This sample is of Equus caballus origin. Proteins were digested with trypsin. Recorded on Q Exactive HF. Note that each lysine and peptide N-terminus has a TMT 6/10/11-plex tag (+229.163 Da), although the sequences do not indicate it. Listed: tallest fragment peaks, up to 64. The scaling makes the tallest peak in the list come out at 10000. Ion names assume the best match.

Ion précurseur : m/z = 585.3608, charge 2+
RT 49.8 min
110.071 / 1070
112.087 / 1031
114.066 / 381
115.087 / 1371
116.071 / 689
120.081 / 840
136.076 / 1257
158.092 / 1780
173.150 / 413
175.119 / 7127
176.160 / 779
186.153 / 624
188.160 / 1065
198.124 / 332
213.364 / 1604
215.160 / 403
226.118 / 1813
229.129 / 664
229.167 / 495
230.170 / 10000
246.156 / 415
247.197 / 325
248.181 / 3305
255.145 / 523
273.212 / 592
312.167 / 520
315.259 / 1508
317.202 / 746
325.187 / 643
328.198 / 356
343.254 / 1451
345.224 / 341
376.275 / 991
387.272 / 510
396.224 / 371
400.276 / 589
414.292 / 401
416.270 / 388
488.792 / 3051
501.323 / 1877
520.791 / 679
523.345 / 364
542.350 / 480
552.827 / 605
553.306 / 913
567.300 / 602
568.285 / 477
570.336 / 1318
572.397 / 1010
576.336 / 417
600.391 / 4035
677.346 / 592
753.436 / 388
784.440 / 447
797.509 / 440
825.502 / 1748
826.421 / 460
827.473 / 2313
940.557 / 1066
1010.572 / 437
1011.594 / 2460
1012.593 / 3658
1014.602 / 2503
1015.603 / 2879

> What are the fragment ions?
175.12 y1+ +R, 246.16 y2+ +A, 345.22 y3+ +V, 570.34 y5+ +PQ, 827.47 y8+ +GTV, 343.25 b1+ +L, 400.28 b2+ +G, 501.32 b3+ +T, 600.39 b4+ +V, 825.50 b6+ +PQ, 158.09 y1-NH3+, 229.13 y2-NH3+, 328.20 y3-NH3+, 553.31 y5-NH3+, 315.26 a1+, 572.40 a4+, 797.51 a6+, 325.19 internal-VPQ, 396.22 internal-PQVA, 112.09 imm R-NH3, 230.17 tag ion

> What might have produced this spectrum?
LGTVPQVAR
Probability correct: 0.99

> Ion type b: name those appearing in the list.
b1, b2, b3, b4 and b6.

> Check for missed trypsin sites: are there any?
No missed sites.